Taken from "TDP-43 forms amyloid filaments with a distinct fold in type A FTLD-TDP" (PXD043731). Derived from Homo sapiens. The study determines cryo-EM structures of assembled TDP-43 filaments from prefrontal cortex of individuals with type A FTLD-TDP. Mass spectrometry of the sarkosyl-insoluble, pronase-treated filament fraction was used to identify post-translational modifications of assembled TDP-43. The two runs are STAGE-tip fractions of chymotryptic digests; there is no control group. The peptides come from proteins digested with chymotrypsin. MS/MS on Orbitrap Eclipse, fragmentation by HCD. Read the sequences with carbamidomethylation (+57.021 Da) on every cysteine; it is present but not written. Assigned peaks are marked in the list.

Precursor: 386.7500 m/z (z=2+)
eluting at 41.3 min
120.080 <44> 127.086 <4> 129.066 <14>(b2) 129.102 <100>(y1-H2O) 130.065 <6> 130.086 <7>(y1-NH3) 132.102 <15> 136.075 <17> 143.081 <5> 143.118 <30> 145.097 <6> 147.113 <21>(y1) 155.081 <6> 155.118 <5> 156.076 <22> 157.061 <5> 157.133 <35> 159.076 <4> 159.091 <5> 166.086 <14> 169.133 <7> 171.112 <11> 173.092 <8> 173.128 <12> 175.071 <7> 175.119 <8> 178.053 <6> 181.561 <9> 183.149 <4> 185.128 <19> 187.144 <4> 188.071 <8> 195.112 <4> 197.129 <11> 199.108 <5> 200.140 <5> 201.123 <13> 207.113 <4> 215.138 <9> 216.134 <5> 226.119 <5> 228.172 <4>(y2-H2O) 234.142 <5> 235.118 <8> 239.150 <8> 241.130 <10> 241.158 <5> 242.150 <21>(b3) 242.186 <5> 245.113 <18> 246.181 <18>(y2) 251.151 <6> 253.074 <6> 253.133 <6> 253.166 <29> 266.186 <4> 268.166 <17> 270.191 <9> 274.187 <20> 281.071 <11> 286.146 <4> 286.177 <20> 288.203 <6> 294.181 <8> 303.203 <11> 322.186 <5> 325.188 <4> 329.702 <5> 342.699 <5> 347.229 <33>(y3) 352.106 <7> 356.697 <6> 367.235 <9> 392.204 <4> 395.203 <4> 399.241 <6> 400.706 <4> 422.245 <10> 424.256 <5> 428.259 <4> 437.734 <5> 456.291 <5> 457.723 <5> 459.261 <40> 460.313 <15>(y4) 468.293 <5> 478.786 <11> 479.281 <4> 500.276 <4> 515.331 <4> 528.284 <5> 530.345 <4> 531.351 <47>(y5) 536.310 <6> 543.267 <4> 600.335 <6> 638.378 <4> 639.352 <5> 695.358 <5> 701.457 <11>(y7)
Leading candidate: AGIAITVK, 0.80 / QILATVK, 0.15
Another sequence also explains some of the peaks.
Precursor neutral mass: 771.485 Da